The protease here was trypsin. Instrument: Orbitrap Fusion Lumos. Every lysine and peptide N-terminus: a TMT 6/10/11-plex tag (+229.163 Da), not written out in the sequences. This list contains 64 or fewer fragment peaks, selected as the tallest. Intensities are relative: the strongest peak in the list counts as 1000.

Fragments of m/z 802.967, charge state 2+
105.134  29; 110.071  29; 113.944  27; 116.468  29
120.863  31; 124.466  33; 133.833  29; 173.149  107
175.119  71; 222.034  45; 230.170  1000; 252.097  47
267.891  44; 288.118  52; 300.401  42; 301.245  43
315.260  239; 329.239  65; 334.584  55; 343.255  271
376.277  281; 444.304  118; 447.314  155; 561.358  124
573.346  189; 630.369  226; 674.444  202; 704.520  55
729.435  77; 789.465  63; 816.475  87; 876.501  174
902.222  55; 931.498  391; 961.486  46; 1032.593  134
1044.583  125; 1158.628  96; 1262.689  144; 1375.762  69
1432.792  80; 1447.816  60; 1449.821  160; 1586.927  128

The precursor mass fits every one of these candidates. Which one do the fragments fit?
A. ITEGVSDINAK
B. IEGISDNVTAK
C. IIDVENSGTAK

The answer is A, ITEGVSDINAK.

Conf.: confident, 99%
Fragment matches:
230.170 → whole tag
288.118 → internal TEG
315.260 → a1
343.255 → b1
376.277 → y1
444.304 → b2
447.314 → y2
561.358 → y3
573.346 → b3
630.369 → b4
674.444 → y4
729.435 → b5
789.465 → y5
816.475 → b6
876.501 → y6
931.498 → b7
1032.593 → y8
1044.583 → b8
1158.628 → b9
1262.689 → y10